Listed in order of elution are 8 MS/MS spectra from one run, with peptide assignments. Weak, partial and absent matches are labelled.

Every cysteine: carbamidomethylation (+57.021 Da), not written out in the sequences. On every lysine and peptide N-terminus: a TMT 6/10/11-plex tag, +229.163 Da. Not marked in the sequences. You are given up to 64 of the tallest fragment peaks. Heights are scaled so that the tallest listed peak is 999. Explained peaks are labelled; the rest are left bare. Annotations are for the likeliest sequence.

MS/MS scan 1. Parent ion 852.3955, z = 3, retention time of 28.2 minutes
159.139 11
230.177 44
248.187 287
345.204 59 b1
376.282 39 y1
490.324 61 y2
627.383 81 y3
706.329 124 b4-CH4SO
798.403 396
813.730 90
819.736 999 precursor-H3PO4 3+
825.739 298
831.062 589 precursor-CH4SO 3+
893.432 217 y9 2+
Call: DM(ox)YDKEY(ph)Y(ph)SVHNK (confidence 0.65); or DM(ox)Y(ph)DKEY(ph)YSVHNK (confidence 0.10); or DM(ox)Y(ph)DKEYY(ph)SVHNK (confidence 0.10)
From protein: Hepatocyte growth factor receptor (MET, P08581)

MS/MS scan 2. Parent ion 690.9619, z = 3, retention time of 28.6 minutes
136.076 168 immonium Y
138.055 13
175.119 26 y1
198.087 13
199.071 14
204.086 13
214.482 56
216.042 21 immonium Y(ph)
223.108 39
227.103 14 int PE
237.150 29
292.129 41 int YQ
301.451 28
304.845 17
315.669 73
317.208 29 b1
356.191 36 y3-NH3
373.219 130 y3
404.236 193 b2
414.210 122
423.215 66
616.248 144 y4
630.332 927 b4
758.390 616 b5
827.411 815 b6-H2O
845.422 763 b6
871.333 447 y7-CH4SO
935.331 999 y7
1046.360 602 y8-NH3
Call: SSPEQSYQGDM(ox)Y(ph)PTR (confidence 0.99)
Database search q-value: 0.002 | From protein: G-protein coupled receptor family C group 5 member C (GPRC5C, Q9NQ84)

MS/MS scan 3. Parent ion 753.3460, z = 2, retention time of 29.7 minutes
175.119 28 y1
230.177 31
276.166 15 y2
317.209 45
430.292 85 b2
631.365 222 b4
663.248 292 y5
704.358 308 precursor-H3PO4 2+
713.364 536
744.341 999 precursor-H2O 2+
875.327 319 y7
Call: SLSNPDY(ph)SGTR (confidence 0.98)
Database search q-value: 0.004 | From protein: Transmembrane channel-like protein 5 (TMC5, Q6UXY8)

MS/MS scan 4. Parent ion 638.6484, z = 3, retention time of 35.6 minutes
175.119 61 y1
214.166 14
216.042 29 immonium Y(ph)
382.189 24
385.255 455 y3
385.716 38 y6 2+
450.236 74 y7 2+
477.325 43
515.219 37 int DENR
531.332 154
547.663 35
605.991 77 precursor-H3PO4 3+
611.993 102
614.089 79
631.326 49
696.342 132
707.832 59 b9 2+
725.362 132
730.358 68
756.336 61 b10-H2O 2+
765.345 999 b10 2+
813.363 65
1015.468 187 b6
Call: ISY(ph)VQDENRDPIR (confidence 0.90)
From protein: Inner centromere protein (INCENP, Q9NQS7)

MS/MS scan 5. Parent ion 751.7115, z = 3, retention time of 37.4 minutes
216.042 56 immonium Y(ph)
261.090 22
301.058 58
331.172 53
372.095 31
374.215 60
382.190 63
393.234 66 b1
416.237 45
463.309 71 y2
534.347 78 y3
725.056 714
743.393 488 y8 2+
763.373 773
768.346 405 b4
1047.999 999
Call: YMEDSTY(ph)YKASK (confidence 0.50); or YMEDSTYY(ph)KASK (confidence 0.35)
From protein: Focal adhesion kinase 1 (PTK2, Q05397)

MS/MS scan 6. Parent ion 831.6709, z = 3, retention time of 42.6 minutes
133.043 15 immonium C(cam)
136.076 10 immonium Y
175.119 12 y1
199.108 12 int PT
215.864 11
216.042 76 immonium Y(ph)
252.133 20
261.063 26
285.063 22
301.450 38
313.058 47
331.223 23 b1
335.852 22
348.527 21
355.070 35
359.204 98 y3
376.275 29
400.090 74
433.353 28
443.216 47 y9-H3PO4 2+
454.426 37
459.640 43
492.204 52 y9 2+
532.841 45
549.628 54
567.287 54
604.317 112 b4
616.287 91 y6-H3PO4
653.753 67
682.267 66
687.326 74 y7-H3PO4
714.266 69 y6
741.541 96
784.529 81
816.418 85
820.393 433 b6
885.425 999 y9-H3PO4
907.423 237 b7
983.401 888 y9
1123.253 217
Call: TASDTDSSY(ph)CIPTAGMS(ph)PSR (confidence 0.80); or TASDTDSS(ph)YCIPTAGMS(ph)PSR (confidence 0.10)
From protein: GRB2-associated-binding protein 1 (GAB1, Q13480)

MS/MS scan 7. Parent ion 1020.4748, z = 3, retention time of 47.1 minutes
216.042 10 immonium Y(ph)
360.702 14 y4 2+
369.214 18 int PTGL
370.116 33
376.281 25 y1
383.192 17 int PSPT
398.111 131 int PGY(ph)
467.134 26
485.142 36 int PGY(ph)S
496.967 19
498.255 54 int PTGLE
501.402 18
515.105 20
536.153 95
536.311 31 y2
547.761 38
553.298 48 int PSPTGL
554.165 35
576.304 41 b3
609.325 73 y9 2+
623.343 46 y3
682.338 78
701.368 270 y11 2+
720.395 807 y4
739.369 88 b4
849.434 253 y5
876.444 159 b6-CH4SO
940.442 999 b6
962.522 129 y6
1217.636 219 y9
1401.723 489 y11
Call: M(ox)QAYSNPGY(ph)SSFPSPTGLEPSCK (confidence 0.55); or M(ox)QAYSNPGYS(ph)SFPSPTGLEPSCK (confidence 0.25); or M(ox)QAYSNPGYSS(ph)FPSPTGLEPSCK (confidence 0.15)
From protein: E3 ubiquitin-protein ligase rififylin (RFFL, Q8WZ73)

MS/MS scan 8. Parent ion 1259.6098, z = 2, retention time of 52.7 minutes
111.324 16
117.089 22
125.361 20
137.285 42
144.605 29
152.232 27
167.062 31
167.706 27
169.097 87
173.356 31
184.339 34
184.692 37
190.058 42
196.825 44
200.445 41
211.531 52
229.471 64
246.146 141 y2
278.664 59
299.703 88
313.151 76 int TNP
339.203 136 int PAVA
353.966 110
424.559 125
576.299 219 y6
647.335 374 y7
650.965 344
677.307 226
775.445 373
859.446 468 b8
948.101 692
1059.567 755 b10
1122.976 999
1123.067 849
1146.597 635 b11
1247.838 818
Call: VSAGNGGSSLSY(ph)TNPAVAATSANL (confidence 0.60); or VSAGNGGSSLSYT(ph)NPAVAATSANL (confidence 0.30)
From protein: Mucin-1 (MUC1, P15941)

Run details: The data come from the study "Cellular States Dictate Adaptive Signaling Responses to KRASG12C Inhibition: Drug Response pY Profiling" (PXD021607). Sample organism: Homo sapiens. Conditions of this sample: material: KRAS G12C lung cancer cell lines; genotype: KRAS G12C; extract: phosphotyrosine peptide enrichment (anti-pY-1000 and IMAC). Digest: trypsin. Mass spectrometer: Q Exactive.